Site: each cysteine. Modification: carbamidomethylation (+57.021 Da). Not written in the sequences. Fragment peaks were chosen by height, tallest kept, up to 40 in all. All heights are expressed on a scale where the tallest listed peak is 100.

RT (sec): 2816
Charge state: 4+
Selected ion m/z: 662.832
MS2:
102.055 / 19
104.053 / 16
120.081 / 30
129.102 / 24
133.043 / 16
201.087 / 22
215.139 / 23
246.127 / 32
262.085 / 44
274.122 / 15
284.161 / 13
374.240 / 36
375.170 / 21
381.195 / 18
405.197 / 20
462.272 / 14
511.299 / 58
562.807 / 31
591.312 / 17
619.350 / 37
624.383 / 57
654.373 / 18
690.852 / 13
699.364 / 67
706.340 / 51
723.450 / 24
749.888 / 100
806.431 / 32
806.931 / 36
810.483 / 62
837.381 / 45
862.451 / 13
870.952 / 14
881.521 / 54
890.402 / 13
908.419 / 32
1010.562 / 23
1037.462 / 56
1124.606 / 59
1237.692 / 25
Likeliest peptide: FSKVEDMAELTCLNEASVLHNLK (prob. 99%)
Modifications: only the fixed ones | Molecular formula: C114H186N30O38S2 | Matched intensity: 94% | Backbone bonds with an ion: 17 of 22 | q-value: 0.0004
Annotated peaks:
ion	m/z
y3	374.24
y4	511.30
y5	624.38
y6	723.45
y7	810.48
y8	881.52
y9	1010.56
y10	1124.61
y10(2+)	562.81
y11	1237.69
y11(2+)	619.35
y12(2+)	699.36
y13(2+)	749.89
y14(2+)	806.43
y15(2+)	870.95
b4	462.27
b5	591.31
b6	706.34
b7	837.38
b8	908.42
b9	1037.46
y1-H2O	129.10
y12-NH3(2+)	690.85
b8-H2O	890.40
internal AE	201.09
internal LT	215.14
internal CL-CO	246.13
internal TC	262.09
internal CL	274.12
internal LTC	375.17
imm. E	102.06
imm. M	104.05
imm. F	120.08
imm. C(cam)	133.04
y14(2+) 13C	806.93

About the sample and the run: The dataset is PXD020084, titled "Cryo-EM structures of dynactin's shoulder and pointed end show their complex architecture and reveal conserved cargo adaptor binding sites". In terms of species, the sample is from Homo sapiens. Purified dynactin crosslinked with BS3, acetone precipitated, reduced, alkylated, Lys-C/trypsin digested; crosslinks enriched by SCX or peptide SEC fractionation; nanoLC on 50 cm EASY-Spray column, Orbitrap Fusion Lumos data-dependent acquisition. Recorded for this sample: run type: fraction series; material: purified dynactin complex from brain; treatment: BS3 crosslinking; dose: 1.5 mM BS3; time: 2 hours crosslinking at 4 °C; extract: peptide size exclusion crosslink enrichment; fraction: SEC fraction 10. The proteins were cleaved with trypsin. Note that the instrument was Orbitrap Fusion Lumos.